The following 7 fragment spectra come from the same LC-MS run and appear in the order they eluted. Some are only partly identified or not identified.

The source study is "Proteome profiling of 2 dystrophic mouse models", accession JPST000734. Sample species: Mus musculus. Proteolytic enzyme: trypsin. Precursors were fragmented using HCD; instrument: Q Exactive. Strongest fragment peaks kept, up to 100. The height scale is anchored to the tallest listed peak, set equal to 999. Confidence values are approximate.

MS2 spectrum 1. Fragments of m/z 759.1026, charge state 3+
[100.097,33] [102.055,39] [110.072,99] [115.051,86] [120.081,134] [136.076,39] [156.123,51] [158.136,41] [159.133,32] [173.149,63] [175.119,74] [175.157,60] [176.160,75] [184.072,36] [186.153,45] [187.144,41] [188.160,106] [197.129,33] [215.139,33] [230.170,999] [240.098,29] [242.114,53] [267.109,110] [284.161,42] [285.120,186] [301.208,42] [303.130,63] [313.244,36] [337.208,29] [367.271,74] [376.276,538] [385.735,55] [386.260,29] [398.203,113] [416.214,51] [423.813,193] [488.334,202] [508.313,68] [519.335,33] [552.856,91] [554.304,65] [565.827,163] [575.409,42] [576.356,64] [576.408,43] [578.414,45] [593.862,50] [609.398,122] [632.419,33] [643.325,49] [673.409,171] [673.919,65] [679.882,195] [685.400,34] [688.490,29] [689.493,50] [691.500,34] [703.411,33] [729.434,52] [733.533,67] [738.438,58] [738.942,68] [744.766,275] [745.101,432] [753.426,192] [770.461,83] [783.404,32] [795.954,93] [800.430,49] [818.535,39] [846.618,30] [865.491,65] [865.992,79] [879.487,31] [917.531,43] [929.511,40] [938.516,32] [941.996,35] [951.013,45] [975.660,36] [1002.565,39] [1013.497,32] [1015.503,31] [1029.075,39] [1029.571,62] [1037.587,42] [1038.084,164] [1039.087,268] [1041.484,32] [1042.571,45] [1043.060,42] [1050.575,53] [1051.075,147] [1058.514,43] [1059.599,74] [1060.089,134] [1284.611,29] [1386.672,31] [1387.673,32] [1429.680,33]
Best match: [TMT6plex]-ALEK[TMT6plex]DDLDFPPGE[Methyl]K[TMT6plex]
How sure: highly likely
Close rivals: n/a
PTMs: a TMT 6/10/11-plex tag on the N-terminus, a TMT 6/10/11-plex tag on K4, methylation on E13 and a TMT 6/10/11-plex tag on K14; Explained intensity: 31%
Fragment matches: E immonium = 102.055, F immonium = 120.081, intact tag = 230.170, b1 = 301.208, y4^2 = 337.208, y1 = 376.276, y5^2 = 385.735, b5^2 = 508.313, y2 = 519.335, b6^2 = 565.827, y3 = 576.356, y4 = 673.409, b8^2 = 679.882, y5 = 770.461, y6 = 917.531, b13-NH3^2 = 941.996

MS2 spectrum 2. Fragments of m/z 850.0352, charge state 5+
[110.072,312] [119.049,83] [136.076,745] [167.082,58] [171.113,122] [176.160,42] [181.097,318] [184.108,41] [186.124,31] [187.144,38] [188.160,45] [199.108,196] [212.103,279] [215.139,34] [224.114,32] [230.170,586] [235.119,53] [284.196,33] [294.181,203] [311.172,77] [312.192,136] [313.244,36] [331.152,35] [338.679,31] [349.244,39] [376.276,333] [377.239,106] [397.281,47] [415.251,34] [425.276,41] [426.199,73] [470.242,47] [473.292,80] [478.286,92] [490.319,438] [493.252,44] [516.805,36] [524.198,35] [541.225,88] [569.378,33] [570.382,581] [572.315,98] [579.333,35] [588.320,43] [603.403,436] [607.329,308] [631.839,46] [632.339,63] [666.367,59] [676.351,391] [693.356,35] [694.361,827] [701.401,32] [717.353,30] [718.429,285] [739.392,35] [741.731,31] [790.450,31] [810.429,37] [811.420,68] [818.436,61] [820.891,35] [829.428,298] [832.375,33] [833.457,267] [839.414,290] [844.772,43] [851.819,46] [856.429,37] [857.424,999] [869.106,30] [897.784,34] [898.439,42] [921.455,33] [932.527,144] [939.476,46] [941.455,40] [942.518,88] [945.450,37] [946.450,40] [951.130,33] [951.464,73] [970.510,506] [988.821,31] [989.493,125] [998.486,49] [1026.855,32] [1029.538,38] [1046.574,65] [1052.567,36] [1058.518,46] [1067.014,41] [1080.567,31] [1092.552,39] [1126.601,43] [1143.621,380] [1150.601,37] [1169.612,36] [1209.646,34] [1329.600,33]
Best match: [TMT6plex]-FTESYIPTIIC[Carbamidomethyl]SHEDK[TMT6plex]DDLGANHPNVDDINK[TMT6plex] selected as M+1
How sure: almost certain
Close rivals: n/a
PTMs: a TMT 6/10/11-plex tag on the N-terminus, carbamidomethylation on C11, a TMT 6/10/11-plex tag on K16 and a TMT 6/10/11-plex tag on K31; Explained intensity: 81%
Fragment matches: H immonium = 110.072, Y immonium = 136.076, internal LG = 171.113, internal PT-H2O = 181.097, internal PN-CO = 184.108, internal TI-CO = 187.144, internal PT = 199.108, internal PN = 212.103, internal TI = 215.139, intact tag = 230.170, internal HP = 235.119, internal IPT-H2O = 294.181, internal PNV = 311.172, internal IPT = 312.192, a1 = 349.244, y1 = 376.276, b1 = 377.239, internal IPTI = 425.276, internal PNVD = 426.199, y2-NH3 = 473.292, b2 = 478.286, y2 = 490.319, internal PNVDD = 541.225, y8^2 = 572.315, a3 = 579.333, internal DK[TMT6plex]D = 588.320, y3 = 603.403, b3 = 607.329, y9-H2O^2 = 631.839, y9-H2O^2 M+1 = 632.339, a4 = 666.367, b4-H2O = 676.351, b4 = 694.361, y4-NH3 = 701.401, y4 = 718.429, internal HEDK[TMT6plex] = 739.392, y16^3 = 741.731, y13^2 = 818.436, a5 = 829.428, y5 = 833.457, b5-H2O = 839.414, b5 = 857.424, y20^3 = 897.784, y6 = 932.527, a6 = 942.518, b6 = 970.510, y22^3 = 988.821, y7-NH3 = 1029.538, y7 = 1046.574, y25^3 = 1092.552, y8-NH3 = 1126.601, y8 = 1143.621, b8-H2O = 1150.601, y17^2 = 1169.612

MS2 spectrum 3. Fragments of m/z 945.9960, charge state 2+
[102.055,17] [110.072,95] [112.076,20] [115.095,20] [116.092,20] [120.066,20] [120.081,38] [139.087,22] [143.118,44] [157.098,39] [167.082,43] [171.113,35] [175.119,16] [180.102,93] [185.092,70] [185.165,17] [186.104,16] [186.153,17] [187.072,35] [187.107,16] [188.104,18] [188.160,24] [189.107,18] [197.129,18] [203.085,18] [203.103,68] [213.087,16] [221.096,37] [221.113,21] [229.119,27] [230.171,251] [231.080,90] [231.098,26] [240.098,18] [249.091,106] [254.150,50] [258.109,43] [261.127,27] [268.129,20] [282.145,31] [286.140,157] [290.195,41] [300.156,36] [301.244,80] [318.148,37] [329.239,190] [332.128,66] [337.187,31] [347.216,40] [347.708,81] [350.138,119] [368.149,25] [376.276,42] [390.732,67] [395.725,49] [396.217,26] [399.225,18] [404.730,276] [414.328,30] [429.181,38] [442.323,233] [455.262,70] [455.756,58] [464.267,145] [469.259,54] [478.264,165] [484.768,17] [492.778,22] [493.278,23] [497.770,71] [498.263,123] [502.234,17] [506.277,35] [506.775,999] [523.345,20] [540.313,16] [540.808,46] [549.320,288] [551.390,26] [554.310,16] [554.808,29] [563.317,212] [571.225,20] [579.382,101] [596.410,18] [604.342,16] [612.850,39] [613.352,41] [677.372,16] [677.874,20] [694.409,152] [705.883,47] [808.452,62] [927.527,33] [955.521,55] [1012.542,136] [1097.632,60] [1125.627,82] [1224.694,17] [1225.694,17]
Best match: [TMT6plex]-VIHDNFGIVEGLM[Oxidation]TT
How sure: almost certain
Close rivals: n/a
PTMs: a TMT 6/10/11-plex tag on the N-terminus and oxidation on M13; Explained intensity: 64%; Cleavage: one end was not made by the enzyme
Fragment matches: y1-H2O = 102.055, H immonium = 110.072, y1 = 120.066, F immonium = 120.081, internal GI-CO = 143.118, internal GI = 171.113, internal EG = 187.072, y2-H2O = 203.103, internal M[Oxidation]T-CO = 221.096, y2 = 221.113, internal VE = 229.119, intact tag = 230.171, internal M[Oxidation]T-H2O = 231.080, internal M[Oxidation]T = 249.091, internal LM[Oxidation] = 261.127, internal VEG-H2O = 268.129, internal EGL-H2O = 282.145, internal VEG = 286.140, internal EGL = 300.156, a1 = 301.244, internal GLM[Oxidation] = 318.148, b1 = 329.239, y3-H2O = 350.138, y3 = 368.149, internal GIVE = 399.225, a2 = 414.328, b2 = 442.323, b7-H2O^2 = 497.770, b7-NH3^2 = 498.263, b7^2 = 506.775, a3 = 551.390, b8-H2O^2 = 554.310, b8-NH3^2 = 554.808, b8^2 = 563.317, b3 = 579.382, b9-NH3^2 = 604.342, b9^2 = 612.850, b9^2 M+1 = 613.352, b10^2 = 677.372, b10^2 M+1 = 677.874, b4 = 694.409, b11^2 = 705.883, b5 = 808.452, a6 = 927.527, b6 = 955.521, b7 = 1012.542, a8 = 1097.632, b8 = 1125.627, b9 = 1224.694, b9 M+1 = 1225.694

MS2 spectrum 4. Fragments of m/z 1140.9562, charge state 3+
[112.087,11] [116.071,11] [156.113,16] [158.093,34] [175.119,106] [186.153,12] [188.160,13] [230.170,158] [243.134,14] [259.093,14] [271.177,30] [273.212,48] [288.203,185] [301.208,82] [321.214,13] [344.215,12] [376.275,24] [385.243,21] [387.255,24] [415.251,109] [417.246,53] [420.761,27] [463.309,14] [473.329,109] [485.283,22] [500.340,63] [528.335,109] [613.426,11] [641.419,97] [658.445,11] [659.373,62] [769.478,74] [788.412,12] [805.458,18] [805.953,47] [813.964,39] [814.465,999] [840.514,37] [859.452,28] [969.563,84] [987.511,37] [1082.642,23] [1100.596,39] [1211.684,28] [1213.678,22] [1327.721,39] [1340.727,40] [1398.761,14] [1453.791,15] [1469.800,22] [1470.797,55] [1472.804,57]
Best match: [TMT6plex]-GEK[TMT6plex]APSQEPASTGK[TMT6plex]SGSPDM[Oxidation]VDSPK[TMT6plex] selected as M+1
How sure: less likely
Close rivals: [TMT6plex]-GEK[TMT6plex]AP[Oxidation]SQEPASTGK[TMT6plex]SGSPDMVDSPK[TMT6plex] selected as M+1 (less likely); [TMT6plex]-GEK[TMT6plex]APSQEP[Oxidation]ASTGK[TMT6plex]SGSPDMVDSPK[TMT6plex] selected as M+1 (less likely)
Same sequence; the site is what is uncertain.
Fragment matches (top candidate): intact tag = 230.170, y1 = 376.275, b3^2 = 387.255, y2 = 473.329, b16^2 = 1100.596, b10 = 1453.791

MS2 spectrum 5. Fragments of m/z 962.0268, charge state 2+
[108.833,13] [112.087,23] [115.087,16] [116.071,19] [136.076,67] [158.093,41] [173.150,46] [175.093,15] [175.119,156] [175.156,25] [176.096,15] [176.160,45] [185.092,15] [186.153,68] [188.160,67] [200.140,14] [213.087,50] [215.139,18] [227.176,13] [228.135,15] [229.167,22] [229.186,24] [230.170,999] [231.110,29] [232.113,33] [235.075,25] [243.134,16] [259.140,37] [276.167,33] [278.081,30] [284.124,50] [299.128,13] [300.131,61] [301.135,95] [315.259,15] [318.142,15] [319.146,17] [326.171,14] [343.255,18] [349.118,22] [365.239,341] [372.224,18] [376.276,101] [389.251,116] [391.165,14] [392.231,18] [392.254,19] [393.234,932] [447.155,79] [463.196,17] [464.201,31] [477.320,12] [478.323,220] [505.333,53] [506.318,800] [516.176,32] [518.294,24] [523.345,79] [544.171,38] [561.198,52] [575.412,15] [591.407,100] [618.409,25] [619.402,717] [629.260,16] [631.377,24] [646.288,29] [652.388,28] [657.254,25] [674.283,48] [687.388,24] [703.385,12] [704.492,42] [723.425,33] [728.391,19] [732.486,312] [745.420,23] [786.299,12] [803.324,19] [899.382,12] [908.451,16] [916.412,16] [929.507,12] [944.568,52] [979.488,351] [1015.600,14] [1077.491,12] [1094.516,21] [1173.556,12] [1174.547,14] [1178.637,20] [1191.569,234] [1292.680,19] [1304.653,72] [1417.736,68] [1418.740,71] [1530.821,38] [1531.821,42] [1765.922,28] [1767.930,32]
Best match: [TMT6plex]-YILLPDAM[Dioxidation]NIELTR
How sure: highly likely
Close rivals: n/a
PTMs: a TMT 6/10/11-plex tag on the N-terminus and dioxidation on M8; Explained intensity: 82%
Fragment matches: R-NH3 immonium = 112.087, Y immonium = 136.076, y1-NH3 = 158.093, y1 = 175.119, internal PD-CO = 185.092, internal NI-CO = 200.140, internal PD = 213.087, internal LT = 215.139, internal IL = 227.176, internal NI = 228.135, intact tag = 230.170, internal AM[Dioxidation] = 235.075, internal IE = 243.134, y2-NH3 = 259.140, y2 = 276.167, internal M[Dioxidation]N = 278.081, internal PDA = 284.124, internal LPD = 326.171, internal AM[Dioxidation]N = 349.118, a1 = 365.239, y3-NH3 = 372.224, y3 = 389.251, internal M[Dioxidation]NI = 391.165, b1 = 393.234, internal PDAM[Dioxidation] = 447.155, a2 = 478.323, b2 = 506.318, y4 = 518.294, internal PDAM[Dioxidation]N = 561.198, a3 = 591.407, b3 = 619.402, y5 = 631.377, internal PDAM[Dioxidation]NI = 674.283, a4 = 704.492, y6-NH3 = 728.391, b4 = 732.486, y6 = 745.420, y7 = 908.451, b6 = 944.568, y8 = 979.488, b7 = 1015.600, y9-NH3 = 1077.491, y9 = 1094.516, y10-H2O = 1173.556, y10-NH3 = 1174.547, b8 = 1178.637, y10 = 1191.569, b9 = 1292.680, y11 = 1304.653, y12 = 1417.736, y12 M+1 = 1418.740, y13 = 1530.821, y13 M+1 = 1531.821

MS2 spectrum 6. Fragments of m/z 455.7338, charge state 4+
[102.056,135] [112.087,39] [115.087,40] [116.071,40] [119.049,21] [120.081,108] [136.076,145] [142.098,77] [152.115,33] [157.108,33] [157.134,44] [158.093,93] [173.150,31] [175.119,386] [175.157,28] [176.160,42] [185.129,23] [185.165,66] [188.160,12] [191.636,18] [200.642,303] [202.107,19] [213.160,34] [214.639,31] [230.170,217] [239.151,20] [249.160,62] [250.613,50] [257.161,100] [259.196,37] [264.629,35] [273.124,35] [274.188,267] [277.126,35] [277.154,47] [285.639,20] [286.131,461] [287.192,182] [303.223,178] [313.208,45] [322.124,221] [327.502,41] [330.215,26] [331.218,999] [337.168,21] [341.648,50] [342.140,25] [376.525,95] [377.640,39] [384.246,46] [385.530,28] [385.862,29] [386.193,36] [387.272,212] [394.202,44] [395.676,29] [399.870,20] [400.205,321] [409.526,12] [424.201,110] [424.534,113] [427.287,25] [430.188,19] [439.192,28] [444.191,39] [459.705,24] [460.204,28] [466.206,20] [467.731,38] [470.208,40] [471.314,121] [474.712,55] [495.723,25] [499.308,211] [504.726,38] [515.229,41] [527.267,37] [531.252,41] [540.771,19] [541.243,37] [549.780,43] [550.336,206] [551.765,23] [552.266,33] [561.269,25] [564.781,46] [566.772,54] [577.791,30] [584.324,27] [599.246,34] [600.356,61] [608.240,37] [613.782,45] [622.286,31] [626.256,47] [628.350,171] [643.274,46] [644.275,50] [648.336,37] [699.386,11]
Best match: [TMT6plex]-TPAEALASFDYIVR + a calcium ion in place of two protons (+37.947 Da) (site open)
How sure: highly likely
Close rivals: n/a
Fragment matches: E immonium = 102.056, R-NH3 immonium = 112.087, F immonium = 120.081, Y immonium = 136.076, y1-H2O = 157.108, internal AL-CO = 157.134, y1-NH3 = 158.093, y1 = 175.119, internal AL = 185.129, internal IV-CO = 185.165, internal IV = 213.160, intact tag = 230.170, internal YI-CO = 249.160, y2-NH3 = 257.161, y2 = 274.188, internal YI = 277.154, a1 = 303.223, b1 = 331.218, y3 = 387.272, y7-H2O^2 = 460.204, a3 = 471.314, y8-H2O^2 = 495.723, b3 = 499.308, y8^2 = 504.726, y4 = 550.336, y9-H2O^2 = 552.266, y9^2 = 561.269, a4 = 600.356, b4 = 628.350, b5 = 699.386

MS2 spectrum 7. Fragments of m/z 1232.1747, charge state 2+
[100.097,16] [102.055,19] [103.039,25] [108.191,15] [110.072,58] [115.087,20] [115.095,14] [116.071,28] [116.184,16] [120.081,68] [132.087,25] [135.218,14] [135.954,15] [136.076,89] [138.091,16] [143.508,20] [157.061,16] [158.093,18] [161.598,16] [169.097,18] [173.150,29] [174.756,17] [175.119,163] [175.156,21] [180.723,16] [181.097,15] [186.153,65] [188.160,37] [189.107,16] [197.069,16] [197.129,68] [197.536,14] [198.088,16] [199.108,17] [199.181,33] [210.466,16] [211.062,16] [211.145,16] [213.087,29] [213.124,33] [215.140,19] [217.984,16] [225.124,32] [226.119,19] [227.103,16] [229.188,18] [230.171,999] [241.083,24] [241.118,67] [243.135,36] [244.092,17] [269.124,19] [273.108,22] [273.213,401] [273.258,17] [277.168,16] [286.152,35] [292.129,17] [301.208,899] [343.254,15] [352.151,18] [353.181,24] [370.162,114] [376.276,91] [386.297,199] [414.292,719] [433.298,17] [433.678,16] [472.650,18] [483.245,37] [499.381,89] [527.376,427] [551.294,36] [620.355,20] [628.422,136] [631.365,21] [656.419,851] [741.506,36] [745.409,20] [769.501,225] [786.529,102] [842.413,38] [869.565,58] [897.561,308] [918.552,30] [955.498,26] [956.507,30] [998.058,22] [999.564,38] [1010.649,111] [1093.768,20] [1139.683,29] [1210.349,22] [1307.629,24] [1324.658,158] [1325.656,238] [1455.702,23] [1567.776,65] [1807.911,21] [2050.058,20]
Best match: [TMT6plex]-ALLELQLEPE[Methyl]ELYQTFQR
How sure: less likely
Close rivals: [TMT6plex]-ALLELQLEPE[Methyl]EIYQTFQR (less likely); [TMT6plex]-ALLELQLEPEE[Methyl]LYQTFQR (less likely)
Fragment matches (top candidate): E immonium = 102.055, F immonium = 120.081, Y immonium = 136.076, y1-NH3 = 158.093, y1 = 175.119, internal EP-CO = 199.108, internal PE[Methyl]-CO = 213.124, internal LE-CO = 215.140, internal LE-H2O = 225.124, internal EP = 227.103, intact tag = 230.171, internal PE[Methyl] = 241.118, internal LE = 243.135, internal E[Methyl]E = 273.108, a1 = 273.213, y2-NH3 = 286.152, internal YQ = 292.129, b1 = 301.208, internal EPE[Methyl]-H2O = 352.151, internal EPE[Methyl] = 370.162, a2 = 386.297, b2 = 414.292, internal LEPE[Methyl] = 483.245, a3 = 499.381, b3 = 527.376, y4 = 551.294, a4 = 628.422, b4 = 656.419, a5 = 741.506, b5 = 769.501, y6 = 842.413, a6 = 869.565, b6 = 897.561, y7 = 955.498, y7 M+1 = 956.507, b7 = 1010.649, b8 = 1139.683, y10-NH3 = 1307.629, y10 = 1324.658, y10 M+1 = 1325.656, y14 = 1807.911, y16 = 2050.058